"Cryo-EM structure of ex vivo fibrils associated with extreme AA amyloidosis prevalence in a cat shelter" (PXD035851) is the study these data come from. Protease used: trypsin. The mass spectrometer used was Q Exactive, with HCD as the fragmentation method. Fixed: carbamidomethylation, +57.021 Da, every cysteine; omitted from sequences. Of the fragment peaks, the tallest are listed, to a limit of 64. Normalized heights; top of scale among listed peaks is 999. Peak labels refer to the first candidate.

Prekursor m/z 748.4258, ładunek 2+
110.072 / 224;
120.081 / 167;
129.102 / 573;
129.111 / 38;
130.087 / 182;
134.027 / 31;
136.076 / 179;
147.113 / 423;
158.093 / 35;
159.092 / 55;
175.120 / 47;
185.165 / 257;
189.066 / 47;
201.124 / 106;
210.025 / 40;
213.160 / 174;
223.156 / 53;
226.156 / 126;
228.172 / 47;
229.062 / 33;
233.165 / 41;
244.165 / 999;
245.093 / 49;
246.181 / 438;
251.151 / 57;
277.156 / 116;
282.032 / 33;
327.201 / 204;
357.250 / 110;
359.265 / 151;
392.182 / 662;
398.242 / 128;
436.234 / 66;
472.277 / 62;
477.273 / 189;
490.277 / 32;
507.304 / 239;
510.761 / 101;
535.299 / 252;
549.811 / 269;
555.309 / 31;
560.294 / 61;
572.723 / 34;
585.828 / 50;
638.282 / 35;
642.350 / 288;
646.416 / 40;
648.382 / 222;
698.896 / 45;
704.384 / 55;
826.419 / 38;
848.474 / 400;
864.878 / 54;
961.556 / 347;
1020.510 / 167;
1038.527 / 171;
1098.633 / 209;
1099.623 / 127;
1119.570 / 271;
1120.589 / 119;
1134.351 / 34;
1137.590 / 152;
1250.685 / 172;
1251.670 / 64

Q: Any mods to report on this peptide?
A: The answer is no.

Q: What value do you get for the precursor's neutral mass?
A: Evaluating 2 × (m/z − 1.00728) gives 1494.837 Da.

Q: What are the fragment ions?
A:
110.072: immonium H
129.102: y1-H2O
130.087: y1-NH3
147.113: y1
185.165: a2
201.124: int IS
213.160: b2
223.156: int HI-CO
228.172: y2-H2O
246.181: y2
251.151: int HI
327.201: b3
359.265: y3
398.242: b4
472.277: y9-H2O^2+
507.304: a5
510.761: b10-H2O^2+
535.299: b5
549.811: y10^2+
560.294: b11-H2O^2+
642.350: y12^2+
646.416: y6
648.382: b6
698.896: y13^2+
848.474: y8
961.556: y9
1020.510: b10-H2O
1038.527: b10
1119.570: b11-H2O
1137.590: b11
1250.685: b12

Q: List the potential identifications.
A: VLNAHISDTSVIVK (0.99)